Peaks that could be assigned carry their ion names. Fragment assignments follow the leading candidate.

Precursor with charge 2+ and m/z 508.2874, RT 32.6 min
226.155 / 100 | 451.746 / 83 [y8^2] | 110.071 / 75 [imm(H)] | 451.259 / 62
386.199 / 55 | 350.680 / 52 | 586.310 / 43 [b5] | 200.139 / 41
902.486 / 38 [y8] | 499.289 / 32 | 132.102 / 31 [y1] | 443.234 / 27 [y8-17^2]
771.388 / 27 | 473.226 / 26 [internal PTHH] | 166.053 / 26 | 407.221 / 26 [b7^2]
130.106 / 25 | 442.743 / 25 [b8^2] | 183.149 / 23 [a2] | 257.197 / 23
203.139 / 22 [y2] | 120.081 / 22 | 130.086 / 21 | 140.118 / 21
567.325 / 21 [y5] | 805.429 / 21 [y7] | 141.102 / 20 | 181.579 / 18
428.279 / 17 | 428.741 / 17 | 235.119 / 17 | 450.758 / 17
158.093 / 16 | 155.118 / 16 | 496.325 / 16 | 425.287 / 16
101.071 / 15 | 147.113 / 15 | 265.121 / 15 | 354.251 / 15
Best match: IPTHHINAL
Estimated confidence: confident
Modified residues: none | Chemical formula: C46H74N14O12 | Calculated monoisotopic mass: 1014.5611 Da | Precursor error: -0.8 ppm | Bonds covered: 6 of 8 | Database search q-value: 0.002 | Source protein: Wolframin (WFS1, O76024)

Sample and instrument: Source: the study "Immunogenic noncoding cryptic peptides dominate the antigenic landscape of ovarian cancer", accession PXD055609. The sample is from Homo sapiens. The study asks whether HLA class I presents immunogenic cryptic peptides from noncoding genomic regions in ovarian cancer. HLA-I immunopeptidomics combined with RNA sequencing was applied to five metastatic ovarian tumors, and prioritized cryptic peptides were tested for stimulation of autologous CD8+ T cells. Recorded for this sample: clinical group: metastatic ovarian cancer; extract: HLA class I immunopeptidome. Undigested sample; no protease applied. Note that the data were acquired on Orbitrap Eclipse with HCD fragmentation.